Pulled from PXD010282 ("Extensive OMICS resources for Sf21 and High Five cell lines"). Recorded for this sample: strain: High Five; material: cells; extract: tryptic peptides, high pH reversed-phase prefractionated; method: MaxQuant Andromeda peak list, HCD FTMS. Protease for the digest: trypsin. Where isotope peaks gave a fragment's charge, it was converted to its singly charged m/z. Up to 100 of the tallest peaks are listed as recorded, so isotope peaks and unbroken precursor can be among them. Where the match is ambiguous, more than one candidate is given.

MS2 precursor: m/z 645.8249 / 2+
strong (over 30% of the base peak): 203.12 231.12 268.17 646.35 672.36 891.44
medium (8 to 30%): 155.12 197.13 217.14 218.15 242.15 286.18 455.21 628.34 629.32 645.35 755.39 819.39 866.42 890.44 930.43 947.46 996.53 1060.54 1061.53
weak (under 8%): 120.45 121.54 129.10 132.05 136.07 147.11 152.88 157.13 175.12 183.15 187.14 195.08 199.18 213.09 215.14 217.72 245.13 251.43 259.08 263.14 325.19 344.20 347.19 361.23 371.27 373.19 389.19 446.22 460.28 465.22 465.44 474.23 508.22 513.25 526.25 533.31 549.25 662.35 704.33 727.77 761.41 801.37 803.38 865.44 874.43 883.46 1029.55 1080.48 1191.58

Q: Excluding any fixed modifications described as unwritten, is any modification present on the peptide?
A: Yes. Mods: oxidation on M5.

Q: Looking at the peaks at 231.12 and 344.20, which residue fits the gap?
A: Spacing 113.08 -> leucine or isoleucine (L/I), residue mass 113.08.

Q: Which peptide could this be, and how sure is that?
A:
* VMLQM[Oxidation]PDLEAK: 99%

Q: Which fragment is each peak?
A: y(1)-H2O (129.10), y(1) (147.11), a(2) (203.12), y(2) (218.15), b(2) (231.12), b(3) (344.20), y(3) (347.19), internal MLQ (373.19), internal LQM[Oxidation] (389.19), internal PDLE (455.21), y(4) (460.28), y(8)-H2O++ (465.22), y(8)++ (474.23), internal PDLEA (526.25), y(6) (672.36), y(7)-CH4SO (755.39), y(7) (819.39), y(8)-CH4SO (883.46), y(8)-NH3 (930.43), y(8) (947.46), y(9) (1060.54), y(10) (1191.58)

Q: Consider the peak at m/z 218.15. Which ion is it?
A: m/z 218.15: y(2), the last 2 residues (AK), charge 1+.

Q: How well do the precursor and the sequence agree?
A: The deviation from the calculated m/z of 645.8252 is -0.5 ppm.